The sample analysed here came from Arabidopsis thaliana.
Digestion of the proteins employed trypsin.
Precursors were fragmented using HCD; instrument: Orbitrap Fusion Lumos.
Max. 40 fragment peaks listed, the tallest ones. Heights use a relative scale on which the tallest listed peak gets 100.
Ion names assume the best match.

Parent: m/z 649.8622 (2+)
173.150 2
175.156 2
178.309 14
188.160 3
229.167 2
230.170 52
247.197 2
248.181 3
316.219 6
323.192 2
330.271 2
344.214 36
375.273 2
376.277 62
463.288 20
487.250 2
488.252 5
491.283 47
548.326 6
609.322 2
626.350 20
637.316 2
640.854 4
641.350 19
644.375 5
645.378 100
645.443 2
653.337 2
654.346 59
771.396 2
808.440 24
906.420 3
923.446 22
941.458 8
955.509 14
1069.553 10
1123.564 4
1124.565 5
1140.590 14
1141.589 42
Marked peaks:
- y1 +K(tmt), 376.28
- y3 +GD, 548.33
- y4 +P, 645.38
- y4^2, 323.19
- y5 +Y, 808.44
- y6 +F, 955.51
- b1 +(tmt)-N, 344.21
- b2 +F, 491.28
- b3 +Y, 654.35
- b6 +PGD, 923.45
- b3-17, 637.32
- b6-17, 906.42
- a1, 316.22
- a2, 463.29
- a3, 626.35
- parent-18^2, 640.85
- parent-17^2, 641.35
- tag ion, 230.17
Sequences that fit:
1. (tmt)-NFYPGDK(tmt) (99%)
Molecular formula: C55[13C]8H93N11[15N]2O16 | Monoisotopic mass: 1297.7072 Da | Precursor mass error: +2.0 ppm | Bonds covered: 5 of 6